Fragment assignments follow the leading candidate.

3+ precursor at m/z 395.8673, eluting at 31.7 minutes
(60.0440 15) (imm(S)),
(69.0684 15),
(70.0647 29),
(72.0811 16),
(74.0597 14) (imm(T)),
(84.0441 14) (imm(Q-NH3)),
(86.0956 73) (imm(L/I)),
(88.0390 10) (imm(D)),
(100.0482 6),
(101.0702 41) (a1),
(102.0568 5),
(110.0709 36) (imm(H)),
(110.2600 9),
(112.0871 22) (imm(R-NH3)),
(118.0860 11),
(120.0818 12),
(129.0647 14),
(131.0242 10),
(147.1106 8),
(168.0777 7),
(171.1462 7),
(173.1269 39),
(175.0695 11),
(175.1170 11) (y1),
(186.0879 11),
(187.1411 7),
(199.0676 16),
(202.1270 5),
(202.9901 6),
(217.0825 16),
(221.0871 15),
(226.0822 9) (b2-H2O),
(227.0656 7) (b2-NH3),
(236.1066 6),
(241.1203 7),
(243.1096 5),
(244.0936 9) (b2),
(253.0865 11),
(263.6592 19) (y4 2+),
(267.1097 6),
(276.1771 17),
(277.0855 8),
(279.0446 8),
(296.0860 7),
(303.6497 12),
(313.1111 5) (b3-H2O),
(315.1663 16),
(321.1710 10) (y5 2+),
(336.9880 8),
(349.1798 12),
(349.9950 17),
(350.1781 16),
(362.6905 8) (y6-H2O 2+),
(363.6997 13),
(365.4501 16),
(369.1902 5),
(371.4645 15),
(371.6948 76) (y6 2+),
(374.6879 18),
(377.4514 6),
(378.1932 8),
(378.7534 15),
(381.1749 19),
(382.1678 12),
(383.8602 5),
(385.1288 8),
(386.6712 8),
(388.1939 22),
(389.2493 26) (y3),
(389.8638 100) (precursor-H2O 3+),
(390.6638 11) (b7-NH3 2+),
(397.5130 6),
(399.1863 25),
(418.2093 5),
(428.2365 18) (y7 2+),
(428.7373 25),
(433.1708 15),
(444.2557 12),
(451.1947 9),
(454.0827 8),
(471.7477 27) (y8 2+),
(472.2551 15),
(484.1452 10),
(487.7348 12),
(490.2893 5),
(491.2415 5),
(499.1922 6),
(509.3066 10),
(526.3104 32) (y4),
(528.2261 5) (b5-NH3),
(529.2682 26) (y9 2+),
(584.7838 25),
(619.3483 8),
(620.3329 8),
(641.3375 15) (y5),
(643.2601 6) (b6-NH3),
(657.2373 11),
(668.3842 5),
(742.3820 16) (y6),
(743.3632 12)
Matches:
- QDSITDHLTR | 0.99
Formula: C48H80N16O19
Share of listed intensity explained: 44%
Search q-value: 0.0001
Protein match: ABC transporter permease (dppB, I3R271)
Protein positions: 128-137
Neutral mass: 1184.580 Da
Stretches of unproven order: L8-T9

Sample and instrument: organism=Haloferax mediterranei ATCC 33500. Sample details: strain: R-4 (ATCC 33500); material: membrane fraction (detergent micelles); genotype: wild type; treatment: anaerobic with 50 mM nitrate (denitrifying); time: 6 days anaerobic incubation; medium: 20% salt water with 0.5% yeast extract; extract: Triton X-100 solubilised membrane proteins; method: reversed-phase peptide LC, positive ESI QTOF, Auto MS/MS. Digestion of the proteins employed trypsin. Note that fragmentation was by CID.